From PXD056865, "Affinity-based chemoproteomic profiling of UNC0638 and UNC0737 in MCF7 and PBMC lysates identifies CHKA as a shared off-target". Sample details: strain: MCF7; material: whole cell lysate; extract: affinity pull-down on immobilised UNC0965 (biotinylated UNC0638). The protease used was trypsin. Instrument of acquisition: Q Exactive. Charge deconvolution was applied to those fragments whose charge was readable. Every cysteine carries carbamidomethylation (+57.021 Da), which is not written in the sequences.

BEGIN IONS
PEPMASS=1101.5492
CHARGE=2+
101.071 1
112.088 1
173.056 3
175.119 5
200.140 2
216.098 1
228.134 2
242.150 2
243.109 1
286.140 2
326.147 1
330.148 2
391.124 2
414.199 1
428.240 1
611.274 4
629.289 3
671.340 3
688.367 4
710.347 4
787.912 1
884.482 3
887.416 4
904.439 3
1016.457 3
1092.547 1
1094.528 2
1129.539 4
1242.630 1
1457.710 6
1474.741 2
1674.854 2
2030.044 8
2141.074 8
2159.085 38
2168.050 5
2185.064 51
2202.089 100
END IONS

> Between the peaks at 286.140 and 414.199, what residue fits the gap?
Here the gap is 128.059, a match for glutamine (Q) with its residue mass of 128.059.

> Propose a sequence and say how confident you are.
1. (carb)-ELQNTVSQLLESEGWNRR (confidence 0.90)

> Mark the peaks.
ion	m/z
precursor+	2202.089
y17+	2030.044
y12-NH3+	1457.710
y1+	175.119
b5-H2O+	611.274
y5+	688.367
y9-NH3+	1129.539
b6-H2O+	710.347
y7-NH3+	887.416
b1+	173.056
y7+	904.439
y8-NH3+	1016.457
y5-NH3+	671.340
b5+	629.289
b2+	286.140
y14+	1674.854
y12+	1474.741
imm(R-NH3)	112.088
imm(Q)	101.071
y3-NH3+	428.240
precursor-H2O++	1092.547
y10-NH3+	1242.630
b3+	414.199

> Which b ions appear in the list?
b1, b2, b3 and b5.